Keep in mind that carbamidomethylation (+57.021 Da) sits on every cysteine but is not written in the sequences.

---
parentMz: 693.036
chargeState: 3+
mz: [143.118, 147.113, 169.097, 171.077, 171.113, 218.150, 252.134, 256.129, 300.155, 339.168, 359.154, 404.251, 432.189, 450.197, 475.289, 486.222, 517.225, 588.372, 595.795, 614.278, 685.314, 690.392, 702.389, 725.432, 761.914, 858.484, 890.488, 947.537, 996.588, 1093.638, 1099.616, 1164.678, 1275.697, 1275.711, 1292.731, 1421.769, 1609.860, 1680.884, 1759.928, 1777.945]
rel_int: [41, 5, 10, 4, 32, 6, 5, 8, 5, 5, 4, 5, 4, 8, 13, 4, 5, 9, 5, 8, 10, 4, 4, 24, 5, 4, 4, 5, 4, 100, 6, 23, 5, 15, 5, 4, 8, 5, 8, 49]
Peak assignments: 147.113 y1+ +K, 218.150 y2+ +A, 404.251 y4+ +SV, 475.289 y5+ +A, 588.372 y6+ +I, 725.432 y7+ +H, 996.588 y10+ +SAI, 1093.638 y11+ +P, 1164.678 y12+ +A, 1292.731 y13+ +Q, 1421.769 y14+ +E, 761.914 y15++ +T, 1609.860 y16+ +S, 1680.884 y17+ +A, 1777.945 y18+ +P, 171.113 b2+ +AV, 300.155 b3+ +E, 1275.711 y13-NH3+, 702.389 y14-H2O++, 1759.928 y18-H2O+, 143.118 a2+, 169.097 internal-PA, 256.129 internal-PAS, 359.154 internal-TEQ, 486.222 internal-PASTE, 614.278 internal-PASTEQ
First choice: AVEPASTEQAPSAIHIASVAK (confidence 0.99)
Modifications: none | Formula: C90H149N25O31 | Cleavages seen: 16 of 20 | Measured neutral mass: 2076.086 Da | Order not shown by the fragments: A1-V2, S12-I14, S18-V19

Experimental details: This one is from Verticillium dahliae JR2. Sample details: strain: JR2; material: mycelium; medium: simulated xylem medium; time: 2 days; extract: GFP pull-down eluate. Proteins were proteolysed with trypsin. The mass spectrometer was Q Exactive HF. Fragment m/z values are singly charged equivalents where a charge could be assigned, and as recorded otherwise.